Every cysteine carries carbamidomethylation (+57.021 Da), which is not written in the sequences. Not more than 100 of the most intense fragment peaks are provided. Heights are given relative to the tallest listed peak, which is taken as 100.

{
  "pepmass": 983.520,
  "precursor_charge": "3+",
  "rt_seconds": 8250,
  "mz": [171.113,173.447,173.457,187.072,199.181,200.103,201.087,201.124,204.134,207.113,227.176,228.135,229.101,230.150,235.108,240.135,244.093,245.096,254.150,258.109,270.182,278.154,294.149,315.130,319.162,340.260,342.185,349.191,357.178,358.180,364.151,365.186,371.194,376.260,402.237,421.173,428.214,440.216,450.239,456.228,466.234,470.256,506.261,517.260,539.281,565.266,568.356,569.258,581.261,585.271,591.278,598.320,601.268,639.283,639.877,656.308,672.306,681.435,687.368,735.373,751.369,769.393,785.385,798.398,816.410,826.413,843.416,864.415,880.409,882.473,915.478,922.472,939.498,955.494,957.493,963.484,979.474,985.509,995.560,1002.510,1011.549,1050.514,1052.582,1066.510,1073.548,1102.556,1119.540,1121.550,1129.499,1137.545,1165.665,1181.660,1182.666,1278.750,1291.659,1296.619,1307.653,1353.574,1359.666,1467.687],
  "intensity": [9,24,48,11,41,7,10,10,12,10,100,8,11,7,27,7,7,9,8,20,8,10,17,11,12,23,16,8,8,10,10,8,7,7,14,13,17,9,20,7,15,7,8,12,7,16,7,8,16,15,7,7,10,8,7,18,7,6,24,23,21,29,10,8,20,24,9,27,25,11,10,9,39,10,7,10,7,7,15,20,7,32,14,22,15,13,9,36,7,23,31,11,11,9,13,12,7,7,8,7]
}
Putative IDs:
1. ILIPMINEAIGIYAEGIASVEGIDTAM[Oxidation]K, probability 0.99
Modified residues: oxidation on M27
Calculated mass: 2947.5286 Da
Bonds covered: 17 of 27
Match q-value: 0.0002
Protein's organism: Fusobacterium nucleatum
Precursor neutral mass: 2947.538 Da
Residues the ladder does not order: P4-M5, N7-A9, I10-G11, Y13-E15, G16-I17, G22-I23, M27-K28
Interpreted peaks: a2 at 199.181, b2 at 227.176, y2-64 at 230.150, int AEG at 258.109, y2 at 294.149, int NEA at 315.130, b3 at 340.260, int IPM at 342.185, int INE at 357.178, int YAE at 364.151, y3 at 365.186, int EAIG at 371.194, y4-64 at 402.237, int YAEG at 421.173, int INEA at 428.214, int PMIN at 456.228, y4 at 466.234, y5-64 at 517.260, b5 at 568.356, y5 at 581.261, int PMINE at 585.271, int PMINEA at 656.308, b6 at 681.435, y7-64 at 687.368, y7 at 751.369, y8-64 at 816.410, y8 at 880.409, y9-64 at 915.478, y9 at 979.474, b9 at 995.560, y10-64 at 1002.510, y10 at 1066.510, y11-64 at 1073.548, y11-18 at 1119.540, y11 at 1137.545, b11 at 1165.665, b12 at 1278.750, y13 at 1307.653

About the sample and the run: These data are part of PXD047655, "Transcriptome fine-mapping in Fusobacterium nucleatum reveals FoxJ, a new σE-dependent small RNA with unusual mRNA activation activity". In terms of species, the sample is from Fusobacterium nucleatum subsp. nucleatum ATCC 23726. The sample: strain: ATCC 23726; material: cells; genome: NZ_CP028109.1. The digestion used trypsin. The fragmentation method was HCD, and the measurements were made on Orbitrap Fusion.